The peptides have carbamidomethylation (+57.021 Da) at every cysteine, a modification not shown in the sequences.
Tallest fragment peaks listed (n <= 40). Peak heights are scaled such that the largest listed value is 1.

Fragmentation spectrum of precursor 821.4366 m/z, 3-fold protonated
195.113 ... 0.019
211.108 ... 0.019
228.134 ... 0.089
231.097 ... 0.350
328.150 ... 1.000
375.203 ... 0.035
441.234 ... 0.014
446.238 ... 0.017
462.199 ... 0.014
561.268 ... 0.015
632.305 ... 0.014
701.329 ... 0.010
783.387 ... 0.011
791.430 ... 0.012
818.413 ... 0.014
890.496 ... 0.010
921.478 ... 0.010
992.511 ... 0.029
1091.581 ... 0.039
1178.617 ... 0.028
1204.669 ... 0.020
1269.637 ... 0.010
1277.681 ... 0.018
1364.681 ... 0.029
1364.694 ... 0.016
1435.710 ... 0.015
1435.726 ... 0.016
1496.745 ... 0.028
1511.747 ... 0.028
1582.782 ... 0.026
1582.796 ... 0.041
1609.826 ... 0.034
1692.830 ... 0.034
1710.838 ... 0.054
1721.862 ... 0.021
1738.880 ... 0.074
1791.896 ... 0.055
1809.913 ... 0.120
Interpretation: VQFADASVSNGVLHAIEAVLLPPD
ID confidence: 0.99
Not ruled out: none
Error: +1.1 ppm
Bonds covered: 13 of 23
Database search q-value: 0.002
Protein match: FAS1 domain-containing protein (NEMVEDRAFT_v1g170371, A7SGF7)
Location: 223-246
Protein's organism: Nematostella vectensis
Precursor neutral mass: 2461.288 Da
Peptide ends: one end was not made by the enzyme
Peak labels:
mz,ion
231.097,y2 +PD
328.150,y3 +P
441.234,y4 +L
228.134,b2 +VQ
375.203,b3 +F
446.238,b4 +A
561.268,b5 +D
632.305,b6 +A
818.413,b8 +SV
1496.745,b15
1609.826,b16 +I
1738.880,b17 +E
1809.913,b18 +A
211.108,b2-NH3
701.329,b7-H2O
1721.862,b17-NH3
1791.896,b18-H2O
195.113,internal-PP
462.199,internal-QFAD

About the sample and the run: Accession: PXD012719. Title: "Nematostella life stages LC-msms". The sample is from Nematostella vectensis. Protease for the digest: trypsin. MS instrument: Q Exactive. Fragment peaks have been charge-reduced to 1+ wherever their charge could be determined.